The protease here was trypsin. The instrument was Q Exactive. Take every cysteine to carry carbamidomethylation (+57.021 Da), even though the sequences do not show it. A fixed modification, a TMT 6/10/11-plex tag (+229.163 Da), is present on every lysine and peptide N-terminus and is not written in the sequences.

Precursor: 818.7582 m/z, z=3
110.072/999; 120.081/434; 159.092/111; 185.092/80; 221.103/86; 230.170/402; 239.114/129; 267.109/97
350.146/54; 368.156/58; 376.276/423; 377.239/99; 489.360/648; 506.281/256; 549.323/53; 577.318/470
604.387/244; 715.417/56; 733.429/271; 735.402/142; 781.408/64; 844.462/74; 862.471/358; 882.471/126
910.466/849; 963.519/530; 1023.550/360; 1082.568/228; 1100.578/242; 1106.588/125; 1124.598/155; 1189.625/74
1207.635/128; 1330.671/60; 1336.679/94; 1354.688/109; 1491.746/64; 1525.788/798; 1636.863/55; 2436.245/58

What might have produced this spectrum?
{"FEAWFLTTEHTEEDIK": "very strong, 99%"}

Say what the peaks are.
110.072  H immonium
120.081  F immonium
159.092  W immonium
221.103  HT-18 internal
230.170  whole tag
239.114  HT internal
267.109  EH internal
350.146  TEH-18 internal
368.156  TEH internal
376.276  y1
377.239  b1
489.360  y2
506.281  b2
549.323  a3
577.318  b3
604.387  y3
715.417  y4-18
733.429  y4
844.462  y5-18
862.471  y5
882.471  a5
910.466  b5
963.519  y6
1023.550  b6
1082.568  y7-18
1100.578  y7
1106.588  b7-18
1124.598  b7
1207.635  b8-18
1330.671  y9
1336.679  b9-18
1354.688  b9
1491.746  b10